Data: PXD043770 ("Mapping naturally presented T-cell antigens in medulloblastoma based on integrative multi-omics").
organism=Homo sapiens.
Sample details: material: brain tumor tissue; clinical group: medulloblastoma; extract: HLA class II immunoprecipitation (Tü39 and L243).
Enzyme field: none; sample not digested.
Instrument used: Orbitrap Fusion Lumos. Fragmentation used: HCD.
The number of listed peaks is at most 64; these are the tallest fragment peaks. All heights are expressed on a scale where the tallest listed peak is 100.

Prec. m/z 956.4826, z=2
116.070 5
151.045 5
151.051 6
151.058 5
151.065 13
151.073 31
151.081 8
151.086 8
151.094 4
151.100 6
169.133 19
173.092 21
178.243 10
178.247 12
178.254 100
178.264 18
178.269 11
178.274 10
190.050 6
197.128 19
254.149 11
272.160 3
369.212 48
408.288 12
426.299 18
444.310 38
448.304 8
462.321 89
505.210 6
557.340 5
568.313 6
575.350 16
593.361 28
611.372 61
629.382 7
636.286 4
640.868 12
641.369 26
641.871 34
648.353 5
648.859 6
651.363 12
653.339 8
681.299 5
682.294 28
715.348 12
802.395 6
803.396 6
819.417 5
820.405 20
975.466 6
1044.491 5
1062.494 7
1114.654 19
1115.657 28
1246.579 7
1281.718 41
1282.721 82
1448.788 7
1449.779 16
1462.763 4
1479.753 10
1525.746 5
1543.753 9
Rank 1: M(+15.99)PPYPLPYSPSPSLPVGP [good]
Mods: oxidation on M1 | Theoretical neutral mass: 1910.9488 Da | Error: +1.0 ppm | Cleavages seen: 9 of 17 | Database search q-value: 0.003 | Stretches of unproven order: M1-Y4, P5-L6, P7-Y8, P10-S11, P12-L14
Annotation:
y1+ 116.07
y2+ 173.09
y3-H2O+ 254.15
y3+ 272.16
y4+ 369.21
b4+ 505.21
b6+ 715.35
b8+ 975.47
b9-H2O+ 1044.49
b9+ 1062.49
b11+ 1246.58
b14-CH4SO+ 1479.75
b14-H2O+ 1525.75
b14+ 1543.75